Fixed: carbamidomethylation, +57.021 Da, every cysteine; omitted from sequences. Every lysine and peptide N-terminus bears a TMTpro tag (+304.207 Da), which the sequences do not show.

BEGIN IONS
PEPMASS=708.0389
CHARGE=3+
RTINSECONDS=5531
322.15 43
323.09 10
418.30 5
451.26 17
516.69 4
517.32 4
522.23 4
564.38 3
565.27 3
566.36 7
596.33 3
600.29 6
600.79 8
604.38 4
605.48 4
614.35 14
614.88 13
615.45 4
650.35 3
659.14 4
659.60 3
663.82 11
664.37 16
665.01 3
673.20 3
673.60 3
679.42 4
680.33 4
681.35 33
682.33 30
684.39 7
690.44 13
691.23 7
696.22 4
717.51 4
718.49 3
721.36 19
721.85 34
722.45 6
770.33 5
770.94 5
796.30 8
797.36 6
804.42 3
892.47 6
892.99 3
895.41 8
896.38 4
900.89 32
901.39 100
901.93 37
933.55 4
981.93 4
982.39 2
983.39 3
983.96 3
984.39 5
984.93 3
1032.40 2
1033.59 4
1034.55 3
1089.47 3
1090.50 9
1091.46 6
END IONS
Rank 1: IWLSQTGHVDPFDFR - 99%
Precursor mass error: -0.9 ppm
Bonds covered: 10 of 14
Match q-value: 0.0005
Neutral mass: 2121.095 Da
Residues whose order the peaks leave open: Q5-T6, P11-D13, F14-R15
Matched peaks: 901.39 [b13²⁺], 322.15 [y2], 721.85 [b10²⁺], 681.35 [y5], 614.35 [b8²⁺], 663.82 [b9²⁺], 1090.50 [b7], 796.30 [y6], 895.41 [y7], 1091.46 [b7+i], 418.30 [b1], 516.69 [y8²⁺], 717.51 [b3], 1033.59 [b6], 896.38 [y7+i], 604.38 [b2], 1089.47 [y9], 804.42 [b4], 1034.55 [b6+i], 1032.40 [y8]

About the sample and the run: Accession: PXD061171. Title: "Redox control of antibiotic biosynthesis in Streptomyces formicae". The specimen is from Streptomyces formicae. Recorded for this sample: material: whole-cell biomass; medium: SFM agar; time: 5 days growth. Peptides were generated by digestion with trypsin. Spectra were recorded on Orbitrap Eclipse using CID fragmentation. Fragment m/z values are accurate only to about 0.5.